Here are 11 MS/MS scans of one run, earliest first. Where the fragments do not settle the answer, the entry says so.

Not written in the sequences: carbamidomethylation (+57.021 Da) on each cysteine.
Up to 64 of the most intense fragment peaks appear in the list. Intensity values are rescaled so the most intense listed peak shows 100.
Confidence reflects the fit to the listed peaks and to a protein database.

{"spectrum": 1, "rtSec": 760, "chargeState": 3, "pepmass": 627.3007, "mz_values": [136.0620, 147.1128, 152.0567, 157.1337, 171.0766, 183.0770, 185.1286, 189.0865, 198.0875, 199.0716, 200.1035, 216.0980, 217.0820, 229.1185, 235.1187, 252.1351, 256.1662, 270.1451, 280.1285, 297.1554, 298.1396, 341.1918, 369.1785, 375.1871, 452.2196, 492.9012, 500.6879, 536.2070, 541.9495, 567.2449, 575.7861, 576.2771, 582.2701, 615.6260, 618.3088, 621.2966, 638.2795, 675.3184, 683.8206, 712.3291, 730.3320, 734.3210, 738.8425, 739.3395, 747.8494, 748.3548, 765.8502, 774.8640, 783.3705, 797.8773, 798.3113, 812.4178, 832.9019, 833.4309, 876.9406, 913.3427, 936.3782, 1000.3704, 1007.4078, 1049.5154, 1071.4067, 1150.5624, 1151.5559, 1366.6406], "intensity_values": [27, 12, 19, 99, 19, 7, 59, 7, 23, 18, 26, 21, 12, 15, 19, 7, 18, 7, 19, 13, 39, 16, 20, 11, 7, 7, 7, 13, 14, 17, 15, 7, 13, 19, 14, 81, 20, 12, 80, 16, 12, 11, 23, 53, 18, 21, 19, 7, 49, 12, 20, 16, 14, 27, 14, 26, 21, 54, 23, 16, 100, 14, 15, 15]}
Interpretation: QSVAQSETSESKN[Deamidated]KEQV [0.95]
Elemental formula: C75H126N22O34
Precursor error: -0.2 ppm
From protein: Sec-independent protein translocase protein TatA (tatA, Q7MZ84)
Residues: 70-86
Order taken from the database: Q1-S2, S6-E7, S9-E10, S11-K12, N13-K14, E15-V17
Peak labels:
- 171.0766: internal TS-H2O
- 189.0865: internal TS
- 198.0875: b2-H2O
- 199.0716: b2-NH3
- 200.1035: internal AQ
- 216.0980: b2
- 217.0820: internal SE
- 229.1185: y2-NH3
- 297.1554: b3-H2O
- 298.1396: b3-NH3
- 369.1785: b4-NH3
- 375.1871: y3
- 575.7861: y10++
- 618.3088: y5
- 621.2966: p-H2O+++
- 675.3184: y12-NH3++
- 683.8206: y12++
- 712.3291: b7-H2O
- 730.3320: b7
- 738.8425: y13-H2O++
- 739.3395: y13-NH3++
- 747.8494: y13++
- 748.3548: y13++ iso1
- 774.8640: y14-NH3++
- 783.3705: y14++
- 832.9019: y15++
- 833.4309: y7
- 1049.5154: y9
- 1150.5624: y10
- 1151.5559: y10 iso1
- 1366.6406: y12

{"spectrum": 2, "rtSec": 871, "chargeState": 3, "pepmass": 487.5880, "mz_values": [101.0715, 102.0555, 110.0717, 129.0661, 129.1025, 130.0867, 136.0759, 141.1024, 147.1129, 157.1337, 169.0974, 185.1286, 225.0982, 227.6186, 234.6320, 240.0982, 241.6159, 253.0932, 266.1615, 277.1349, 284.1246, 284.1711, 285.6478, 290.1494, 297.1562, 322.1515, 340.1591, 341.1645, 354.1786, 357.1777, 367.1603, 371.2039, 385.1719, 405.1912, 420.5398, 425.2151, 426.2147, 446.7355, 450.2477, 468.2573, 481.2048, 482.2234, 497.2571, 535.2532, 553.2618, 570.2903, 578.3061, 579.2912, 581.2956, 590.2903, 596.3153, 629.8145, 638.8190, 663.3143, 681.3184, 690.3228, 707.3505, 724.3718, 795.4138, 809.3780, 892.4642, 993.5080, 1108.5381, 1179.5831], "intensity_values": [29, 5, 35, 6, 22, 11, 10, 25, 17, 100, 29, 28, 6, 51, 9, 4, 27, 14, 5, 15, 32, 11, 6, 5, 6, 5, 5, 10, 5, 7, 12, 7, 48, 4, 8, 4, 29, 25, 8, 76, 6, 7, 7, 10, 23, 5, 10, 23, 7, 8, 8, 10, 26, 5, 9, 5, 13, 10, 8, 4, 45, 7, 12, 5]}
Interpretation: ALPADTPAQQPSHK [0.99]
Elemental formula: C63H101N19O21
Precursor error: +0.2 ppm
From protein: Ribonuclease E (rne, A0A6L9JLK5)
Residues: 533-546
Peptide ends: one end was not made by the enzyme
Order taken from the database: A1-L2
Peak labels:
- 101.0715: imm(Q)
- 110.0717: imm(H)
- 129.1025: y1-H2O
- 130.0867: y1-NH3
- 141.1024: internal PA-CO
- 147.1129: y1
- 157.1337: a2
- 169.0974: internal PA
- 185.1286: b2
- 225.0982: internal SH
- 234.6320: y4++
- 266.1615: y2-H2O
- 284.1246: internal PAD
- 284.1711: y2
- 290.1494: y5-NH3++
- 297.1562: internal PAQ
- 322.1515: internal PSH
- 354.1786: y3-NH3
- 371.2039: y3
- 385.1719: internal PADT
- 425.2151: internal PAQQ
- 426.2147: y12+++
- 446.7355: y8++
- 450.2477: y4-H2O
- 482.2234: internal PADTP
- 497.2571: y9++
- 553.2618: internal PADTPA
- 578.3061: y5-H2O
- 579.2912: y5-NH3
- 590.2903: y11++
- 596.3153: y5
- 629.8145: y12-H2O++
- 638.8190: y12++
- 707.3505: y6-NH3
- 724.3718: y6
- 795.4138: y7
- 892.4642: y8
- 993.5080: b10
- 1108.5381: y10
- 1179.5831: y11

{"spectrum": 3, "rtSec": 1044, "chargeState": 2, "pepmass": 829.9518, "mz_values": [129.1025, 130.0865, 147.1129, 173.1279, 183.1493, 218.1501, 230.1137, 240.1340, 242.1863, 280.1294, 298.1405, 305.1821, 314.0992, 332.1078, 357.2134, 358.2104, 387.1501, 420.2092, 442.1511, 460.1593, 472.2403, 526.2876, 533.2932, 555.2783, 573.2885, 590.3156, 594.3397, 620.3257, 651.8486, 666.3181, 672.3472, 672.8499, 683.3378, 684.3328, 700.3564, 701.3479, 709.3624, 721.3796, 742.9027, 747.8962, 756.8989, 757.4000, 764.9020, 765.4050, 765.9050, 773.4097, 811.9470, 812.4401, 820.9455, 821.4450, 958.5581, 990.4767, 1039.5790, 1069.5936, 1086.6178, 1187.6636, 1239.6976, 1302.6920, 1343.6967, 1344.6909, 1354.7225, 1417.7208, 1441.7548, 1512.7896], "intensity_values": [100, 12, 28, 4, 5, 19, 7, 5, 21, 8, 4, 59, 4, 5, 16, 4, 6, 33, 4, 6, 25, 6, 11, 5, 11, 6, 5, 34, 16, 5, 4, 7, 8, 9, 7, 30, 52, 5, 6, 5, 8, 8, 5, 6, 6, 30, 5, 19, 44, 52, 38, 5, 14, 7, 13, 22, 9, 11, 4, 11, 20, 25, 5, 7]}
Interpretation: LKDDTQKPISIDSAK [0.98]
Elemental formula: C71H123N19O26
Precursor error: +0.2 ppm
From protein: Lipopolysaccharide export system protein LptA (lptA, A0A6L9JQP2)
Residues: 24-38
Peptide ends: one end was not made by the enzyme
Order taken from the database: K7-I9
Peak labels:
- 129.1025: y1-H2O
- 130.0865: y1-NH3
- 147.1129: y1
- 218.1501: y2
- 230.1137: internal TQ
- 242.1863: b2
- 305.1821: y3
- 314.0992: internal DDT-H2O
- 332.1078: internal DDT
- 357.2134: b3
- 358.2104: internal TQK
- 420.2092: y4
- 472.2403: b4
- 526.2876: internal PISID
- 533.2932: y5
- 555.2783: b5-H2O
- 573.2885: b5
- 594.3397: y11++
- 620.3257: y6
- 651.8486: y12++
- 683.3378: b6-H2O
- 700.3564: y13-H2O++
- 701.3479: b6
- 709.3624: y13++
- 721.3796: b13++
- 747.8962: b14-H2O++
- 756.8989: b14++
- 757.4000: b14++ iso1
- 764.9020: y14-NH3++
- 765.4050: y14-NH3++ iso1
- 765.9050: y14-NH3++ iso2
- 773.4097: y14++
- 820.9455: p-H2O++
- 821.4450: p-NH3++
- 958.5581: y9
- 1039.5790: b9
- 1069.5936: y10-NH3
- 1086.6178: y10
- 1187.6636: y11
- 1239.6976: b11
- 1302.6920: y12
- 1354.7225: b12
- 1417.7208: y13
- 1441.7548: b13
- 1512.7896: b14

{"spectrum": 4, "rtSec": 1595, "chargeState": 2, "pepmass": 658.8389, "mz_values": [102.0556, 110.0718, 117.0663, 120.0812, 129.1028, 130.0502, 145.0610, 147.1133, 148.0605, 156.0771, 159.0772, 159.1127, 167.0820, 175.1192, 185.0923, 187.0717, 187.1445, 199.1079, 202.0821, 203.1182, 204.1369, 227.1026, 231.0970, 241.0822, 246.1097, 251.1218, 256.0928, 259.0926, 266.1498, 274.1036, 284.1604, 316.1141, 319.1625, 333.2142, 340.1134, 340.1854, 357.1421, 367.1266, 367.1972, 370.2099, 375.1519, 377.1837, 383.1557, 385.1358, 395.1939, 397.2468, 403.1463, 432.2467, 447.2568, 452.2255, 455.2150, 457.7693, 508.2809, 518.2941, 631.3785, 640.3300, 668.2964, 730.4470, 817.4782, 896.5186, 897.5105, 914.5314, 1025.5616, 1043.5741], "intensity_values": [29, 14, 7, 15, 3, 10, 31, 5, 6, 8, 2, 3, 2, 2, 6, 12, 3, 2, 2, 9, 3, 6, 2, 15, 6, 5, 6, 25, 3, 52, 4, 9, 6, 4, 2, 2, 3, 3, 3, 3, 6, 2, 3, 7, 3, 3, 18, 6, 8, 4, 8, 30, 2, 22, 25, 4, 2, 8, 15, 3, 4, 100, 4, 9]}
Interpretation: SGEEPSVIANSVK [0.99]
Elemental formula: C55H93N15O22
Precursor error: +1.0 ppm
From protein: Chaperonin GroEL (groEL, Q7MAZ7)
Residues: 458-470
Peptide ends: one end was not made by the enzyme
Order taken from the database: S1-G2, S11-V12
Peak labels:
- 102.0556: imm(E)
- 117.0663: a2
- 129.1028: y1-H2O
- 145.0610: b2
- 147.1133: y1
- 159.0772: internal GE-CO
- 167.0820: internal PS-H2O
- 185.0923: internal PS
- 187.0717: internal GE
- 199.1079: internal EP-CO
- 202.0821: internal NS
- 227.1026: internal EP
- 231.0970: internal EE-CO
- 241.0822: internal EE-H2O
- 246.1097: a3
- 256.0928: b3-H2O
- 259.0926: internal EE
- 266.1498: internal PSV-H2O
- 274.1036: b3
- 284.1604: internal PSV
- 316.1141: internal GEE
- 333.2142: y3
- 375.1519: a4
- 385.1358: b4-H2O
- 397.2468: internal PSVI
- 403.1463: b4
- 447.2568: y4
- 457.7693: y9++
- 518.2941: y5
- 631.3785: y6
- 730.4470: y7
- 817.4782: y8
- 896.5186: y9-H2O
- 897.5105: y9-NH3
- 914.5314: y9
- 1025.5616: y10-H2O
- 1043.5741: y10

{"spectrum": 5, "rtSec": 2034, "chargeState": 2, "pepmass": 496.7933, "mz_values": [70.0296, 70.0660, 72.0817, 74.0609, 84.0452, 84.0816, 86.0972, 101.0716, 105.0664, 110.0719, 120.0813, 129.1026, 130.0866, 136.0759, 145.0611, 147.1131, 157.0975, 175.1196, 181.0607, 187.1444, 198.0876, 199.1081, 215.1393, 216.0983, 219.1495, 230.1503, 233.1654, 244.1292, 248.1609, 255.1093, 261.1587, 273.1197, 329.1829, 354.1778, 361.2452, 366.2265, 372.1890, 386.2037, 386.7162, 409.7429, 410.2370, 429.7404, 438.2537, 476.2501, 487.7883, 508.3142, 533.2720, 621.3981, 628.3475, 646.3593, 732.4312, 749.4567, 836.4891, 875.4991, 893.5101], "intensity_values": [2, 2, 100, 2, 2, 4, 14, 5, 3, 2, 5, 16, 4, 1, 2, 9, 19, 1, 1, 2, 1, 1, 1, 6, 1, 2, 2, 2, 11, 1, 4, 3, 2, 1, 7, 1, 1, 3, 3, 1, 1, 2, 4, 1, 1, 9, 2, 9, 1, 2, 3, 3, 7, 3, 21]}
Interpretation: VGSQLFLTK [0.99]
Elemental formula: C46H77N11O13
Precursor error: +1.8 ppm
From protein: Selenide, water dikinase (selD, Q7N406)
Residues: 169-177
Order taken from the database: none
Peak labels:
- 72.0817: imm(V)
- 74.0609: imm(T)
- 84.0452: imm(Q-NH3)
- 84.0816: imm(K-NH3)
- 86.0972: imm(L/I)
- 101.0716: imm(Q)
- 120.0813: imm(F)
- 129.1026: a2
- 130.0866: y1-NH3
- 145.0611: internal GS
- 147.1131: y1
- 157.0975: b2
- 187.1444: internal LT-CO
- 198.0876: internal SQ-H2O
- 215.1393: internal LT
- 216.0983: internal SQ
- 230.1503: y2-H2O
- 233.1654: internal LF-CO
- 244.1292: b3
- 248.1609: y2
- 255.1093: internal GSQ-H2O
- 261.1587: internal LF
- 273.1197: internal GSQ
- 329.1829: internal SQL
- 354.1778: b4-H2O
- 361.2452: y3
- 366.2265: y6-H2O++
- 372.1890: b4
- 386.2037: internal GSQL
- 409.7429: y7-H2O++
- 410.2370: y7-NH3++
- 438.2537: y8-H2O++
- 476.2501: internal SQLF
- 487.7883: p-H2O++
- 508.3142: y4
- 621.3981: y5
- 732.4312: y6-NH3
- 749.4567: y6
- 836.4891: y7
- 875.4991: y8-H2O
- 893.5101: y8

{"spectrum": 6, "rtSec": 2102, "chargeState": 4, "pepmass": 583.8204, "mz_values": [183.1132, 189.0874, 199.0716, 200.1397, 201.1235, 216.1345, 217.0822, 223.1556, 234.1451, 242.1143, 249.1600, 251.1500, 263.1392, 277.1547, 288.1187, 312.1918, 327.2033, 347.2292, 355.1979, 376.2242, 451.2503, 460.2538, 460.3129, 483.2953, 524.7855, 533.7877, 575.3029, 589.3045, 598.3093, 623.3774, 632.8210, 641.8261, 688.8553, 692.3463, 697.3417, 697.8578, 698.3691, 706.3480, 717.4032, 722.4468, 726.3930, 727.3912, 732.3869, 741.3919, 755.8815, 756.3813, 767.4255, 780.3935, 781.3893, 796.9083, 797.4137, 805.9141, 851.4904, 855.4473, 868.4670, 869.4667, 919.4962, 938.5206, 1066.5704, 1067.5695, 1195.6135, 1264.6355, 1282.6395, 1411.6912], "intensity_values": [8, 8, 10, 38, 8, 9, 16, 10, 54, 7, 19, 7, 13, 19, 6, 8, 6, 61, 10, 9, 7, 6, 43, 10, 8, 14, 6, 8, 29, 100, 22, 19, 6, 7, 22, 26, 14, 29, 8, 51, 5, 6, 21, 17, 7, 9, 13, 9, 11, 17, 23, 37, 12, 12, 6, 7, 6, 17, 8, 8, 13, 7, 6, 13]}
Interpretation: AKPGSIKPHTTFESEVYILSK [0.90]
Elemental formula: C107H170N26O32
Precursor error: +2.2 ppm
Peptide ends: one end was not made by the enzyme
Order taken from the database: A1-K2, P3-F12, S20-K21
Peak labels:
- 183.1132: b2-NH3
- 189.0874: internal ES-CO
- 199.0716: internal ES-H2O
- 200.1397: b2
- 201.1235: internal SI
- 216.1345: y2-H2O
- 217.0822: internal ES
- 234.1451: y2
- 242.1143: internal PGS
- 249.1600: internal YI-CO
- 263.1392: internal VY
- 277.1547: internal YI
- 312.1918: y5++
- 347.2292: y3
- 355.1979: internal PGSI
- 376.2242: internal VYI
- 460.3129: y4
- 483.2953: internal PGSIK
- 623.3774: y5
- 722.4468: y6
- 732.3869: b14-H2O++
- 741.3919: b14++
- 796.9083: b15-H2O++
- 797.4137: b15-H2O++ iso1
- 805.9141: b15++
- 851.4904: y7
- 855.4473: b16++
- 938.5206: y8
- 1067.5695: y9

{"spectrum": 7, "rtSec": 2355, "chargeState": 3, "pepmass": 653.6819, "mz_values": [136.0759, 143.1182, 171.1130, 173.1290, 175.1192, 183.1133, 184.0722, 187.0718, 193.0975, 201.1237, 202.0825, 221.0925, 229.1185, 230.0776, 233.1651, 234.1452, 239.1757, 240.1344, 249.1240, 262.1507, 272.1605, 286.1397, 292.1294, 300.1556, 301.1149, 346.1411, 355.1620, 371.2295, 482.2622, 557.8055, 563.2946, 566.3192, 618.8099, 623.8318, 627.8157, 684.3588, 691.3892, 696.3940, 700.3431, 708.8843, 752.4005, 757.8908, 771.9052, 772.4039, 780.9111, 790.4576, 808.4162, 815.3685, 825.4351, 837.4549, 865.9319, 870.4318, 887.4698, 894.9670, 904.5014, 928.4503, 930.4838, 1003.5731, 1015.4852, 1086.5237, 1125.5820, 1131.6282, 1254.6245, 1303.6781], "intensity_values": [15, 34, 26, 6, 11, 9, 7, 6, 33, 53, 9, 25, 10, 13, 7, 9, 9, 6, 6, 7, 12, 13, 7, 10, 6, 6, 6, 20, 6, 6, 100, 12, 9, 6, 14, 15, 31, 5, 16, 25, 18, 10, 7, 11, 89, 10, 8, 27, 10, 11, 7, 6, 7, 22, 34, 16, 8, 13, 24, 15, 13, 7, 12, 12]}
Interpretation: VAN[Deamidated]LGSLGDQVNVKPGYAR [0.40]; alternatively something else [0.60]
Peak labels:
- 136.0759: imm(Y)
- 143.1182: a2
- 171.1130: b2
- 173.1290: internal SL-CO
- 175.1192: y1
- 183.1133: internal SL-H2O
- 187.0718: internal AN[Deamidated]
- 193.0975: internal GY-CO
- 201.1237: internal SL
- 221.0925: internal GY
- 229.1185: internal N[Deamidated]L
- 286.1397: b3
- 292.1294: internal GYA
- 300.1556: internal AN[Deamidated]L
- 301.1149: internal GDQ
- 371.2295: internal LGSL
- 557.8055: y10-NH3++
- 563.2946: y5
- 566.3192: y10++
- 623.8318: y11++
- 691.3892: y6
- 708.8843: y13++
- 752.4005: y14++
- 771.9052: y15-H2O++
- 772.4039: y15-NH3++
- 780.9111: y15++
- 790.4576: y7
- 837.4549: y16++
- 887.4698: y8-NH3
- 894.9670: y17++
- 904.5014: y8
- 930.4838: y18++
- 1003.5731: y9
- 1131.6282: y10
- 1303.6781: y12

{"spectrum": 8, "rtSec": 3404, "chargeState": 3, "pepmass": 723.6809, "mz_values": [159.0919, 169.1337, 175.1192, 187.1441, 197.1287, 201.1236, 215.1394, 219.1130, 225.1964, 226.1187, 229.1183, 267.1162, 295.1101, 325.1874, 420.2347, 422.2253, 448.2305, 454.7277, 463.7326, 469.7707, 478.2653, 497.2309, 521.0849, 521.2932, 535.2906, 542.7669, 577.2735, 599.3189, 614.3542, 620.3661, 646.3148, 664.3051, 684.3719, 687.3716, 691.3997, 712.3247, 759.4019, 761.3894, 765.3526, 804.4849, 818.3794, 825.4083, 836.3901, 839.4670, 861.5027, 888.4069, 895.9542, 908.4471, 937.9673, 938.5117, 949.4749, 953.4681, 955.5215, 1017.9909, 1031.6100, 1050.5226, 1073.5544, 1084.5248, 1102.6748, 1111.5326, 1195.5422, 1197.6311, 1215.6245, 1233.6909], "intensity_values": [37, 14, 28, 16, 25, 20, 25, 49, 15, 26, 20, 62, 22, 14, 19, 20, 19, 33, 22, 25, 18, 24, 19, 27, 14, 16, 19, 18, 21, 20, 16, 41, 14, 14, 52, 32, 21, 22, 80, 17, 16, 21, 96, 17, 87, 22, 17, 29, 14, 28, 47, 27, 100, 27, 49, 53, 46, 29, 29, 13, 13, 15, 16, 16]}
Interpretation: YMPN[Deamidated]GGAVTNITLATSESWR [0.80]; alternatively YMPNGGAVTN[Deamidated]ITLATSESWR [0.10]
From protein: Single-stranded DNA-binding protein (ssb, A0A6L9JRA7)
Residues: 23-42
Peak labels for the leading candidate:
- 159.0919: imm(W)
- 175.1192: y1
- 267.1162: a2
- 295.1101: b2
- 448.2305: y3
- 497.2309: internal PN[Deamidated]GGAV
- 577.2735: y4
- 664.3051: y5
- 765.3526: y6
- 818.3794: y7-H2O
- 836.3901: y7
- 937.9673: y18++
- 949.4749: y8
- 1050.5226: y9

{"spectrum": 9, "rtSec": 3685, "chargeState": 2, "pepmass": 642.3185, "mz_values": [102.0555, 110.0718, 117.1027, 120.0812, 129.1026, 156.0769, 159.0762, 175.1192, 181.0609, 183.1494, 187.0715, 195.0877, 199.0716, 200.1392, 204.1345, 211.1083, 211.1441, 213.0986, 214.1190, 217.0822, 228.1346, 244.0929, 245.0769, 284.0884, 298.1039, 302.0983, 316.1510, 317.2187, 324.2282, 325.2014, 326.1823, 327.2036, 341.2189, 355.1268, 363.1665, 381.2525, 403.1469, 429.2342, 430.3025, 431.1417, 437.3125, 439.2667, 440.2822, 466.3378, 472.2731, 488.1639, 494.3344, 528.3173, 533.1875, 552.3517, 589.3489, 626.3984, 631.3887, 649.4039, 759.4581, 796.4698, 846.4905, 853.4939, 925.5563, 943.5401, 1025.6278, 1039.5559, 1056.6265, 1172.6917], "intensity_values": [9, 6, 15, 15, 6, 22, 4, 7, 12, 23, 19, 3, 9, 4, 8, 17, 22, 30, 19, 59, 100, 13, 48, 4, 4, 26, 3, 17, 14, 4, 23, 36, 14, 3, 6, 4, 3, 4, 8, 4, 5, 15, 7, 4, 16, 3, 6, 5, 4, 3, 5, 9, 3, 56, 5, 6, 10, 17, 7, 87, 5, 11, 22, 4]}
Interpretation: DEGEGFPLLLGH [0.99]
Elemental formula: C58H86N14O19
Precursor error: +2.4 ppm
From protein: Alpha/beta fold hydrolase (GPY51_15390, A0A6L9JR79)
Residues: 15-26
Peptide ends: one end was not made by the enzyme
Order taken from the database: D1-E2
Peak labels:
- 102.0555: imm(E)
- 110.0718: imm(H)
- 120.0812: imm(F)
- 156.0769: y1
- 195.0877: y2-H2O
- 213.0986: y2
- 217.0822: a2
- 244.0929: internal GEG
- 245.0769: b2
- 284.0884: b3-H2O
- 302.0983: b3
- 324.2282: internal PLL
- 326.1823: y3
- 403.1469: a4
- 431.1417: b4
- 437.3125: internal PLLL
- 439.2667: y4
- 488.1639: b5
- 494.3344: internal PLLLG
- 552.3517: y5
- 649.4039: y6
- 796.4698: y7
- 853.4939: y8
- 1039.5559: y10

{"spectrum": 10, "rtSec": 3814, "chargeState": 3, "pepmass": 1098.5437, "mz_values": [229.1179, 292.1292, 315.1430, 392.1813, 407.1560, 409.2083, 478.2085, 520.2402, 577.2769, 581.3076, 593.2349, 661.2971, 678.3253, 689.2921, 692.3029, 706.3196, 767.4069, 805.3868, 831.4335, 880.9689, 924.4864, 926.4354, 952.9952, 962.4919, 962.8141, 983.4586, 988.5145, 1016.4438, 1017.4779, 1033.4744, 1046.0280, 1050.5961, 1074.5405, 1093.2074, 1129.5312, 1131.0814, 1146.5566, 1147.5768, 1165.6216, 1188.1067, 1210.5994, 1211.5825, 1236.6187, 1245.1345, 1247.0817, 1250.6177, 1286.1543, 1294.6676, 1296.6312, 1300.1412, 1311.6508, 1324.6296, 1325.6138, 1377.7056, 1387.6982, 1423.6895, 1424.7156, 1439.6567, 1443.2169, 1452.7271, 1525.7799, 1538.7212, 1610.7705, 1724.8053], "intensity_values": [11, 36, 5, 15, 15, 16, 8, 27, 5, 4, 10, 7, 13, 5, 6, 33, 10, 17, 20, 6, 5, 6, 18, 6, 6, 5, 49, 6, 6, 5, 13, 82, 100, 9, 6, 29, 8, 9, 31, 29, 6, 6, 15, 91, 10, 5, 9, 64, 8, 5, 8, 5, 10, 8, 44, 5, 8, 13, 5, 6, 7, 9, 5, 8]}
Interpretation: LDYQWVNNIGDAGSVGARPDN[Deamidated]GLLSVGVSYR [0.85]; alternatively something else [0.15]
Elemental formula: C144H221N41O48
Precursor error: -0.6 ppm
From protein: Outer membrane protein A (ompA, A0A6L9JDQ2)
Residues: 172-202
Order taken from the database: L1-D2, G16-R18, P19-D20, G22-L24, S25-V26, G27-R31
Peak labels:
- 229.1179: b2
- 292.1292: internal YQ
- 315.1430: internal QW
- 392.1813: b3
- 407.1560: internal DYQ
- 478.2085: internal YQW
- 520.2402: b4
- 577.2769: internal YQWV
- 581.3076: y5
- 593.2349: internal DYQW
- 678.3253: a5
- 689.2921: b5-NH3
- 706.3196: b5
- 767.4069: y7
- 805.3868: b6
- 831.4335: y16++
- 880.9689: y17++
- 924.4864: y18++
- 952.9952: y19++
- 988.5145: y20++
- 1016.4438: b8-NH3
- 1033.4744: b8
- 1046.0280: y21++
- 1050.5961: y10
- 1074.5405: y22++
- 1129.5312: b9-NH3
- 1131.0814: y23++
- 1146.5566: b9
- 1147.5768: b9 iso1
- 1165.6216: y11
- 1188.1067: y24++
- 1236.6187: y25-NH3++
- 1245.1345: y25++
- 1286.1543: y26-NH3++
- 1294.6676: y26++
- 1377.7056: y13
- 1387.6982: y27++
- 1443.2169: y28-NH3++

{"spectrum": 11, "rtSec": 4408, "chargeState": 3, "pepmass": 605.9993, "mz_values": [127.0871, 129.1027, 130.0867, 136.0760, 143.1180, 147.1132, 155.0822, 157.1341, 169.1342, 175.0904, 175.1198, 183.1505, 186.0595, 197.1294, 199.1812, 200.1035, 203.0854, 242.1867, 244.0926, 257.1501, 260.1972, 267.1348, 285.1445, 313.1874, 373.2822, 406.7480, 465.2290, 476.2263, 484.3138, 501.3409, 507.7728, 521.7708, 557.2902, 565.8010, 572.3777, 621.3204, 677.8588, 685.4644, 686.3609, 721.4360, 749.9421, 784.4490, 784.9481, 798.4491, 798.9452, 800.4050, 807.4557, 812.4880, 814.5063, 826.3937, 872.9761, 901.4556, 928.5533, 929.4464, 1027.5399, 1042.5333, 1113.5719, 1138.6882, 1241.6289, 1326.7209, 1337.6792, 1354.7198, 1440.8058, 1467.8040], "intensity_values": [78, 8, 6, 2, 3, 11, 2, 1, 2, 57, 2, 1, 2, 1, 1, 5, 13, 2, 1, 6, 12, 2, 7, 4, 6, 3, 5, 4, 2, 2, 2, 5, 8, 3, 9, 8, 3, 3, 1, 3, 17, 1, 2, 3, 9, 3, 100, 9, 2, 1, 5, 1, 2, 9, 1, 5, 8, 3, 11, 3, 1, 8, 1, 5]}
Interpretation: AMN[Deamidated]GFRPLNEIAQLLK [0.99]
Elemental formula: C81H134N22O23S
Precursor error: +2.6 ppm
From protein: Mannose-6-phosphate isomerase (manA, A0A6L9JIS2)
Residues: 145-160
Order taken from the database: F5-R6, P7-L8
Peak labels:
- 129.1027: y1-H2O
- 130.0867: y1-NH3
- 147.1132: y1
- 175.0904: a2
- 200.1035: internal AQ
- 203.0854: b2
- 242.1867: y2-H2O
- 244.0926: internal NE
- 260.1972: y2
- 313.1874: internal IAQ
- 373.2822: y3
- 476.2263: internal N[Deamidated]GFR
- 484.3138: y4-NH3
- 501.3409: y4
- 572.3777: y5
- 685.4644: y6
- 721.4360: y12++
- 749.9421: y13++
- 798.4491: y14-H2O++
- 798.9452: y14-NH3++
- 807.4557: y14++
- 814.5063: y7
- 872.9761: y15++
- 928.5533: y8
- 1138.6882: y10

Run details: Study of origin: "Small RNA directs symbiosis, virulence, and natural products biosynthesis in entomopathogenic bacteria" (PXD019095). Source organism: Photorhabdus laumondii. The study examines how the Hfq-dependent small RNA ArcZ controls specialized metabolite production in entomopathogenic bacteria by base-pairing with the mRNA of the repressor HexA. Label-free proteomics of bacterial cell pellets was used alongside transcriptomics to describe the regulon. Protein cleavage by trypsin. Instrument for these spectra: Q Exactive.